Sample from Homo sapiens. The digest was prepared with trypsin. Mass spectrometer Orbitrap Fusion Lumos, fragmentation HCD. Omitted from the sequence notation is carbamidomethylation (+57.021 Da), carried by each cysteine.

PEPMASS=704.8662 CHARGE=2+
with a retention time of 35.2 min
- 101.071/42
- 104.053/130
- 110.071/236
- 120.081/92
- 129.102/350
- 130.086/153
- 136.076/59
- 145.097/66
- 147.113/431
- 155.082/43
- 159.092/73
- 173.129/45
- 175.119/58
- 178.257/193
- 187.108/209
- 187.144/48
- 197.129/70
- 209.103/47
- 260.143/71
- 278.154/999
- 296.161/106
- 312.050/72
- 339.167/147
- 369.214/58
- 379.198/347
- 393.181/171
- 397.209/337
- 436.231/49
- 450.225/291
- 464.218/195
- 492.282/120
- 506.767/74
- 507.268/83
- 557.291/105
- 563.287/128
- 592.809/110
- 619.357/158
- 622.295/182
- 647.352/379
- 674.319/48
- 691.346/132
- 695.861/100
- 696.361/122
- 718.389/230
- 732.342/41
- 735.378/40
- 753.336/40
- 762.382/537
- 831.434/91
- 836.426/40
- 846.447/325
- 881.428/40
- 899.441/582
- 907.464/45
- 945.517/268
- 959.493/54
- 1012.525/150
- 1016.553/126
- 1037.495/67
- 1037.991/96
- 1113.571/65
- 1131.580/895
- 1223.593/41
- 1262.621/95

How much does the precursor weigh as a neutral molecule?
1407.718 Da; that is (m/z − 1.00728) times 2.

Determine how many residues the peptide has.
13 residues long.

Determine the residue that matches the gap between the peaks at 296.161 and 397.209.
Gap of 101.048 observed, consistent with residue mass 101.048 for threonine (T).

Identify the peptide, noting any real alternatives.
(pyro)-QIATLHAQVADMK (99%)

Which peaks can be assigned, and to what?
278.154 is y2, 1131.580 is b11, 899.441 is y8, 762.382 is y7, 147.113 is y1, 647.352 is b6, 129.102 is y1-18, 379.198 is b4-18, 397.209 is b4, 846.447 is b8, 450.225 is y8^2, 945.517 is b9, 110.071 is Imm-H, 718.389 is b7, 464.218 is y4, 393.181 is y3, 619.357 is a6, 130.086 is y1-17, 1012.525 is y9, 691.346 is y6, 104.053 is Imm-M, 563.287 is y5, 1016.553 is b10, 696.361 is prec-17^2, 492.282 is b5-18, 592.809 is y11^2, 296.161 is b3, 557.291 is y10^2, 695.861 is prec-18^2, 1262.621 is b12, 507.268 is y9^2 13C, 506.767 is y9^2, 260.143 is y2-18, 197.129 is a2, 1113.571 is y10, 369.214 is a4, 436.231 is internal-HAQV, 674.319 is y6-17, 209.103 is internal-HA, 101.071 is Imm-Q, 881.428 is y8-18

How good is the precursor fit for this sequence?
Theoretical m/z = 704.8663, thus error = -0.1 ppm.